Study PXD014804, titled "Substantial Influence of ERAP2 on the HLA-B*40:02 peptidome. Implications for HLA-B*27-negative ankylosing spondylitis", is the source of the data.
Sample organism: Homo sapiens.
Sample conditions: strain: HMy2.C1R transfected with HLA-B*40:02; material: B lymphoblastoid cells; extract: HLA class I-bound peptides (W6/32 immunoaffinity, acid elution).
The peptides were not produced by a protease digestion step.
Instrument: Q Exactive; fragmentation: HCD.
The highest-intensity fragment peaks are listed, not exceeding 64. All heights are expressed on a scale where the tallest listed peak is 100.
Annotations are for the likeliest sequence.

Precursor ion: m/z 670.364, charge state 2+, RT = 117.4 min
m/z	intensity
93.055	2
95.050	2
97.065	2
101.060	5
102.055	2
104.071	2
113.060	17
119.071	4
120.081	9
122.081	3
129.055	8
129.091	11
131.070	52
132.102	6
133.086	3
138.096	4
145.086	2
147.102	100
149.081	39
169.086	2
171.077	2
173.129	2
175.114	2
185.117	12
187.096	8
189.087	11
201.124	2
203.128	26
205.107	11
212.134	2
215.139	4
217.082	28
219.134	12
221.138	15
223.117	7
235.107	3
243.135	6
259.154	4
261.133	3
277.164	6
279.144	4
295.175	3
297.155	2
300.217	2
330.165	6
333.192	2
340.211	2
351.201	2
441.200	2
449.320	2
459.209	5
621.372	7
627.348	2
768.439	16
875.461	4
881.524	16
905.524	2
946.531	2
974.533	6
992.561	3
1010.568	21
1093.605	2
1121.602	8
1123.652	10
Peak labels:
y1 132.102
y2 219.134
y5 621.372
y6 768.439
y7 881.524
y8 1010.568
y9 1123.652
b2 217.082
b3 330.165
b4 459.209
b7 875.461
b8 974.533
b9 1121.602
y2-H2O 201.124
y8-H2O 992.561
b4-H2O 441.200
a2 189.087
a8 946.531
a9 1093.605
immonium E 102.055
immonium F 120.081
Call: SEIELFRVFSL, probability 0.99
Monoisotopic mass: 1338.7184 Da | Explained intensity: 31% | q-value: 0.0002 | Protein: U5 small nuclear ribonucleoprotein 200 kDa helicase (SNRNP200, O75643) | Residues: 1010-1020 | Precursor neutral mass: 1338.713 Da